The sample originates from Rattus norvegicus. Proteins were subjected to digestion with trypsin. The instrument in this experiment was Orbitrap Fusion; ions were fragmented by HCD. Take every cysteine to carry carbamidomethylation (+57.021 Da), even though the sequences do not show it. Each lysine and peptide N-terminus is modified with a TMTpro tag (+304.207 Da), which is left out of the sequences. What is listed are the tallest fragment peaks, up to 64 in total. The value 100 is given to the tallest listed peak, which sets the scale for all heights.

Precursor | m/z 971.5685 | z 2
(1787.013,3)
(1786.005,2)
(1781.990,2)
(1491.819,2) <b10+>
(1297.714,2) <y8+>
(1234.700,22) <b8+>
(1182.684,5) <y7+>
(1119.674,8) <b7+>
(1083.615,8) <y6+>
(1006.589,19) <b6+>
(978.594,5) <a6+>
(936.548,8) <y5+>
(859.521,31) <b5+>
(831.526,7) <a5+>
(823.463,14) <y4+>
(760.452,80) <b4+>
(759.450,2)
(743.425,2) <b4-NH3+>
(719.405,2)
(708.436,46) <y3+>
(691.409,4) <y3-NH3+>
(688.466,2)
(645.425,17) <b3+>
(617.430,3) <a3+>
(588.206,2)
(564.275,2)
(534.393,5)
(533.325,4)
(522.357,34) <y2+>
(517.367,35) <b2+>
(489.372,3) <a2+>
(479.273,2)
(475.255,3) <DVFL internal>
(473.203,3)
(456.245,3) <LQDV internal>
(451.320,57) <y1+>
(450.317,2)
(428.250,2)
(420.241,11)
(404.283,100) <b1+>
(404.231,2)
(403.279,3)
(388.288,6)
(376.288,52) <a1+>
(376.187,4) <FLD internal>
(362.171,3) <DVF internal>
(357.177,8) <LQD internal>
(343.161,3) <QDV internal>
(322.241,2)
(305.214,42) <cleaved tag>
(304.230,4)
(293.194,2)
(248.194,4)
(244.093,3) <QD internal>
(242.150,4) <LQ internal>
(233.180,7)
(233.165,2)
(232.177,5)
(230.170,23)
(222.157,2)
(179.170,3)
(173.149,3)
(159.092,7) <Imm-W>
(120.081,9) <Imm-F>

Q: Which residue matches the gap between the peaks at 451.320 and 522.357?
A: Observed 71.037, residue mass 71.037, matched to alanine (A).

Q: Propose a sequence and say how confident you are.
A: VLQDVFLDWAK
Certainty: very high